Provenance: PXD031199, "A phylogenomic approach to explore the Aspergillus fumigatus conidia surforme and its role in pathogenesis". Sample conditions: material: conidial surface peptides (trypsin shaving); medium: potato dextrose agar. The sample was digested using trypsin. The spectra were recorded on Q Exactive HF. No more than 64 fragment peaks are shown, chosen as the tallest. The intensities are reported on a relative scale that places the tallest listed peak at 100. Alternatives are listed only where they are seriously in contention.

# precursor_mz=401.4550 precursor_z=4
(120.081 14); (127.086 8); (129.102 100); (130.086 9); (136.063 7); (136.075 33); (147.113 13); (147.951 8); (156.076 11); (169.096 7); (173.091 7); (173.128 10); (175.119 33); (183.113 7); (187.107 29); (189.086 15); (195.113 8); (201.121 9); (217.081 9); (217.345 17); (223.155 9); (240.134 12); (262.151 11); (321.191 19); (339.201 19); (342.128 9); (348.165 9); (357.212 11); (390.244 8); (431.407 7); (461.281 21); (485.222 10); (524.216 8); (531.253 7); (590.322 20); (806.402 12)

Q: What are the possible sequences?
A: EKVPEDVSEEAKSR [very high]

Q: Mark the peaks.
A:
mz,ion
175.119,y1
240.134,b2-H2O
262.151,y2
339.201,b3-H2O
342.128,int. PED
357.212,b3
390.244,y3
461.281,y4
590.322,y5
806.402,y7

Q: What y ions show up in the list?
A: y1, y2, y3, y4, y5 and y7.